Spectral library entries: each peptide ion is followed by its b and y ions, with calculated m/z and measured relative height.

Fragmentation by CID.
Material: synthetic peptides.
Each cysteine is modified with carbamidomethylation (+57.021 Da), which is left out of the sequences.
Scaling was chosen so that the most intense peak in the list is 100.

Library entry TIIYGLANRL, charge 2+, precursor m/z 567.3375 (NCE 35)
215.139; 21% = b2
288.203; 3% = y2
328.223; 17% = b3
402.246; 20% = y3
403.730; 2% = y7(2+)
460.272; 32% = y8(2+)
473.283; 29% = y4
491.286; 17% = b4
501.790; 100% = b9(2+)
516.814; 3% = y9(2+)
548.308; 8% = b5
586.367; 9% = y5
643.389; 50% = y6
661.392; 13% = b6
732.429; 11% = b7
806.452; 49% = y7
846.472; 2% = b8
919.536; 53% = y8
1002.573; 7% = b9

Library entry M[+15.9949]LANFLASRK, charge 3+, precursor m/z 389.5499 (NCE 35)
231.145; 9% = y4(2+)
261.127; 6% = b2
418.243; 9% = y7(2+)
453.761; 100% = y8(2+)
461.283; 28% = y4
510.303; 12% = y9(2+)
510.768; 12% = b9(2+)
593.275; 12% = b5

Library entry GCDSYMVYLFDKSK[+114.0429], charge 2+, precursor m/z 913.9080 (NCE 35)
261.156; 3% = y1
333.086; 2% = b3
348.188; 15% = y2
420.118; 3% = b4
476.283; 18% = y3
557.301; 1% = y8(2+)
583.182; 7% = b5
591.310; 31% = y4
622.821; 1% = y9(2+)
704.352; 3% = y10(2+)
714.222; 8% = b6
738.378; 63% = y5
740.318; 2% = b12(2+)
747.869; 5% = y11(2+)
783.834; 2% = b13(2+)
805.382; 7% = y12(2+)
813.291; 22% = b7
851.462; 61% = y6
885.397; 19% = y13(2+)
976.354; 15% = b8
1014.525; 100% = y7
1089.438; 20% = b9
1113.594; 37% = y8
1236.506; 14% = b10
1244.634; 28% = y9
1351.533; 8% = b11
1407.698; 6% = y10
1479.628; 6% = b12
1494.730; 3% = y11
1566.660; 13% = b13
1609.757; 1% = y12

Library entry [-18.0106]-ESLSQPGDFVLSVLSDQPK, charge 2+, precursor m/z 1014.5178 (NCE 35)
312.155; 3% = b3
372.224; 4% = y3
399.187; 6% = b4
487.251; 5% = y4
493.779; 2% = y9(2+)
527.246; 12% = b5
543.314; 2% = y10(2+)
574.283; 22% = y5
624.299; 3% = b6
674.361; 2% = y12(2+)
681.320; 2% = b7
687.367; 23% = y6
702.872; 2% = y13(2+)
751.398; 63% = y14(2+)
786.436; 11% = y7
796.347; 5% = b8
815.428; 36% = y15(2+)
858.944; 30% = y16(2+)
873.468; 46% = y8
915.486; 12% = y17(2+)
943.416; 15% = b9
959.002; 5% = y18(2+)
986.552; 55% = y9
1042.484; 19% = b10
1085.620; 18% = y10
1155.568; 29% = b11
1232.688; 15% = y11
1242.600; 6% = b12
1341.668; 4% = b13
1347.715; 4% = y12
1404.737; 3% = y13
1454.753; 17% = b14
1501.790; 100% = y14
1541.785; 4% = b15
1629.848; 1% = y15
1656.812; 2% = b16
1784.870; 3% = b17

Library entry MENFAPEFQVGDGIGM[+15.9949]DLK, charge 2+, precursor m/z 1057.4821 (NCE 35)
375.224; 3% = y3
522.259; 5% = y4
574.784; 3% = y11(2+)
579.281; 5% = y5
593.239; 16% = b5
690.292; 2% = b6
692.365; 3% = y6
749.386; 18% = y7
761.366; 11% = y14(2+)
796.885; 6% = y15(2+)
819.334; 4% = b7
864.413; 14% = y8
921.435; 35% = y9
966.403; 3% = b8
991.962; 2% = y18(2+)
1020.503; 18% = y10
1094.461; 5% = b9
1148.562; 8% = y11
1193.530; 15% = b10
1250.551; 7% = b11
1295.630; 10% = y12
1365.578; 11% = b12
1422.599; 2% = b13
1424.673; 2% = y13
1521.725; 100% = y14
1535.683; 5% = b14
1592.762; 14% = y15
1739.831; 2% = y16
1854.767; 3% = b17
1967.851; 2% = b18

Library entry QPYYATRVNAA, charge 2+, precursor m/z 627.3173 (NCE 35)
275.135; 40% = y3
374.203; 20% = y4
514.762; 40% = y9(2+)
530.305; 80% = y5
582.793; 80% = b10(2+)
702.389; 100% = y7
865.453; 20% = y8

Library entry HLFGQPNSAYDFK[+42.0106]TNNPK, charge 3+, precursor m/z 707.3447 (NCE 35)
244.166; 15% = y2
251.150; 4% = b2
340.679; 2% = b6(2+)
358.208; 13% = y3
372.206; 4% = y6(2+)
397.701; 3% = b7(2+)
398.219; 4% = b3
441.217; 9% = b8(2+)
445.740; 16% = y7(2+)
455.240; 3% = b4
472.251; 20% = y4
476.735; 7% = b9(2+)
503.254; 12% = y8(2+)
558.267; 28% = b10(2+)
573.299; 51% = y5
583.299; 34% = b5
584.785; 22% = y9(2+)
615.781; 10% = b11(2+)
620.304; 6% = y10(2+)
663.820; 6% = y11(2+)
680.352; 15% = b6
689.315; 71% = b12(2+)
720.841; 2% = y12(2+)
743.405; 30% = y6
769.368; 16% = y13(2+)
774.367; 63% = b13(2+)
794.394; 6% = b7
824.891; 38% = b14(2+)
833.397; 2% = y14(2+)
861.908; 2% = y15(2+)
881.426; 21% = b8
890.473; 19% = y7
935.442; 6% = y16(2+)
938.934; 100% = b16(2+)
952.464; 27% = b9
987.461; 10% = b17(2+)
1005.500; 28% = y8
1115.527; 10% = b10
1168.563; 20% = y9
1230.554; 8% = b11
1239.600; 3% = y10
1326.632; 2% = y11
1377.622; 3% = b12

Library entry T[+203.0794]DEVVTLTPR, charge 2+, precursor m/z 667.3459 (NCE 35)
272.172; 39% = y2
373.219; 100% = y3
457.769; 5% = y8(2+)
486.303; 12% = y4
549.204; 8% = b3
587.351; 72% = y5
648.272; 12% = b4
686.420; 42% = y6
747.341; 7% = b5
785.488; 22% = y7
848.388; 2% = b6
914.531; 8% = y8
961.472; 11% = b7
1062.520; 3% = b8

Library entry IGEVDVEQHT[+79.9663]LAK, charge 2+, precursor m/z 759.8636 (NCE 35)
218.150; 2% = y2
300.155; 11% = b3
331.234; 5% = y3
389.186; 3% = y6(2+)
399.224; 10% = b4
453.708; 4% = y7(2+)
503.242; 6% = y8(2+)
504.243; 3% = b9(2+)
512.248; 6% = y4
514.251; 15% = b5
560.755; 11% = y9(2+)
594.750; 11% = b10(2+)
610.290; 14% = y10(2+)
613.319; 77% = b6
649.307; 10% = y5
651.292; 6% = b11(2+)
674.811; 10% = y11(2+)
686.811; 7% = b12(2+)
703.322; 23% = y12(2+)
742.362; 100% = b7
777.365; 2% = y6
870.420; 3% = b8
906.408; 9% = y7
1005.477; 14% = y8
1007.479; 7% = b9
1120.503; 14% = y9
1188.493; 1% = b10
1219.572; 3% = y10
1301.577; 3% = b11
1372.614; 7% = b12

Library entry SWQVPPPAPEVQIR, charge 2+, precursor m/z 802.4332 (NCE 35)
274.119; 3% = b2
402.177; 18% = b3
455.261; 1% = y8(2+)
501.246; 29% = b4
503.788; 4% = y9(2+)
552.314; 49% = y10(2+)
598.298; 3% = b5
601.848; 2% = y11(2+)
665.878; 2% = y12(2+)
741.425; 5% = y6
792.404; 2% = b7
863.441; 3% = b8
909.515; 3% = y8
1006.568; 5% = y9
1103.621; 100% = y10
1202.689; 3% = y11